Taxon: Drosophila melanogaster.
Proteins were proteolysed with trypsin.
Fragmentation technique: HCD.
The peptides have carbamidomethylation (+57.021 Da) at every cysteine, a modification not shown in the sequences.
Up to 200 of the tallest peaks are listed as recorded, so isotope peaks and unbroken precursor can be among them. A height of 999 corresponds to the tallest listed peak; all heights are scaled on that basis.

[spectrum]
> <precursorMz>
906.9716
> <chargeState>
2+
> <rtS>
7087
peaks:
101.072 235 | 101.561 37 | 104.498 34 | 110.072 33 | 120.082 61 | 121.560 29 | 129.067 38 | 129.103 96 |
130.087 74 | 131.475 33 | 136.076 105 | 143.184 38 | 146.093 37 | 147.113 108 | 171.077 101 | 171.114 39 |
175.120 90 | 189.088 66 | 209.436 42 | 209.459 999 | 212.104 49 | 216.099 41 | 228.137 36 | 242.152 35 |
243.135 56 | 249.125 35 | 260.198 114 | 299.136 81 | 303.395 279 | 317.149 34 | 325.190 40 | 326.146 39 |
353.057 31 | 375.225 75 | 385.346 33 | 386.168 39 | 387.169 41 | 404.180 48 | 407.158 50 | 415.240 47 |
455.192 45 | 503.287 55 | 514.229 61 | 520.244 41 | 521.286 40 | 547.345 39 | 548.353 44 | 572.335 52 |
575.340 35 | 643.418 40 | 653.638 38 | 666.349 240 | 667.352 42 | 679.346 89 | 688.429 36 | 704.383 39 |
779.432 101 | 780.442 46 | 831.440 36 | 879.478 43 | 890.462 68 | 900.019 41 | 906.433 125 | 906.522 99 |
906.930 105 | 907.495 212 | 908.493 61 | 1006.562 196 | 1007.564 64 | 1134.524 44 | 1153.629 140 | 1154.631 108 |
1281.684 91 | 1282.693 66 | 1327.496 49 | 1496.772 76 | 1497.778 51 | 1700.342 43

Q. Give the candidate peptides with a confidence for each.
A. STQSQQFVQIYQDLK, fairly confident, 90%

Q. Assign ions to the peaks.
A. 101.072 imm. Q; 120.082 imm. F; 129.103 y1-H2O; 130.087 y1-NH3; 136.076 imm. Y; 147.113 y1; 171.077 b2-H2O; 189.088 b2; 260.198 y2; 299.136 b3-H2O; 317.149 b3; 375.225 y3; 386.168 b4-H2O; 404.180 b4; 407.158 internal-YQD; 503.287 y4; 514.229 b5-H2O; 520.244 internal-IYQD; 666.349 y5; 667.352 y5 isotope; 779.432 y6; 780.442 y6 isotope; 890.462 y7-NH3; 1006.562 y8; 1007.564 y8 isotope; 1153.629 y9; 1154.631 y9 isotope; 1281.684 y10; 1282.693 y10 isotope; 1496.772 y12; 1497.778 y12 isotope